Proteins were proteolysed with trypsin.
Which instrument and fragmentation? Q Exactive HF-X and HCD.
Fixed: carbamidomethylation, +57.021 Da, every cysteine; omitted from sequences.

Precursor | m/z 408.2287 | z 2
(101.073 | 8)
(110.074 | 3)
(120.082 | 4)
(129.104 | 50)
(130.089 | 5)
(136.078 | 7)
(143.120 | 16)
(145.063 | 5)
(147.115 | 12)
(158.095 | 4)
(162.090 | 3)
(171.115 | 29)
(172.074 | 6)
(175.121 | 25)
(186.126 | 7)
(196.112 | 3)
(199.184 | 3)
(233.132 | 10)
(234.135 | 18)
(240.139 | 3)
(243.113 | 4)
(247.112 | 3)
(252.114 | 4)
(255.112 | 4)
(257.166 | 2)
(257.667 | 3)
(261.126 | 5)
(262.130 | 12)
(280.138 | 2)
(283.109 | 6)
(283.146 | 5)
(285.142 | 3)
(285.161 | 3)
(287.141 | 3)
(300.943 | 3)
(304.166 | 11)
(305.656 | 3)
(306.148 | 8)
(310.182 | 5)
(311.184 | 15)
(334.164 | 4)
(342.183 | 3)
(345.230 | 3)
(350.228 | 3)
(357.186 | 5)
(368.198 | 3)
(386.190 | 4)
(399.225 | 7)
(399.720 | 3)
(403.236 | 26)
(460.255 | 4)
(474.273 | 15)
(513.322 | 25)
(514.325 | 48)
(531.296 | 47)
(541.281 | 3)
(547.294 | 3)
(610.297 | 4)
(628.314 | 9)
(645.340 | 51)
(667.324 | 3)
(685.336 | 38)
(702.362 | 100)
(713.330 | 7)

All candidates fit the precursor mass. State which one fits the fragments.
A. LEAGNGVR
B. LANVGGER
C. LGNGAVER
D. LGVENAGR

LGNGAVER, listed as C. Matched b and y ions per candidate: 2 for A, 3 for B, 10 for C and 5 for D.

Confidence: 0.99
Fragment matches: 175.12 y1 | 304.17 y2 | 403.24 y3 | 474.27 y4 | 531.30 y5 | 645.34 y6 | 702.36 y7 | 171.12 b2 | 285.16 b3 | 342.18 b4 | 158.10 y1-NH3 | 287.14 y2-NH3 | 628.31 y6-NH3 | 685.34 y7-NH3 | 143.12 a2 | 257.17 a3 | 399.23 p-H2O++ | 172.07 internal GN | 243.11 internal NGA